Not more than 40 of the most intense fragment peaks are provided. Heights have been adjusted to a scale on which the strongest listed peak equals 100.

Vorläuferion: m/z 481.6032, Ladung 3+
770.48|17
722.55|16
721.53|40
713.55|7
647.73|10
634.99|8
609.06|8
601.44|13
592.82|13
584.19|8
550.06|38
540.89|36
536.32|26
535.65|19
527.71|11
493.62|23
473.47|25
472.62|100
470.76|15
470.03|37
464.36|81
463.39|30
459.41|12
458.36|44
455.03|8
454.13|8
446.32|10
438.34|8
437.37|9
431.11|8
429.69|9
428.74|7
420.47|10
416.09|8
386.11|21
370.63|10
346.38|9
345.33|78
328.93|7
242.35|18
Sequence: LKNIDADSQLGIR (high, 98%)
Mods: none
Elemental formula: C61H107N19O21
Precursor mass error: -0.8 ppm
Matched intensity: 38%
Bonds covered: 6 of 12
Observed mass: 1441.788 Da
Marked peaks: 345.33 (y3) | 458.36 (y4) | 601.44 (y11^2+) | 242.35 (b2) | 770.48 (b7) | 429.69 (b8^2+) | 493.62 (b9^2+) | 550.06 (b10^2+) | 634.99 (b12^2+) | 420.47 (b8-H2O^2+) | 540.89 (b10-H2O^2+) | 386.11 (b7^2+ or y7-H2O^2+) | 459.41 (y4 iso1)

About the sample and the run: Species listed for the study: Bathymodiolus thermophilus and Bathymodiolus azoricus. The protease used was trypsin. Fragments were measured at unit resolution, so match them within 0.5 m/z.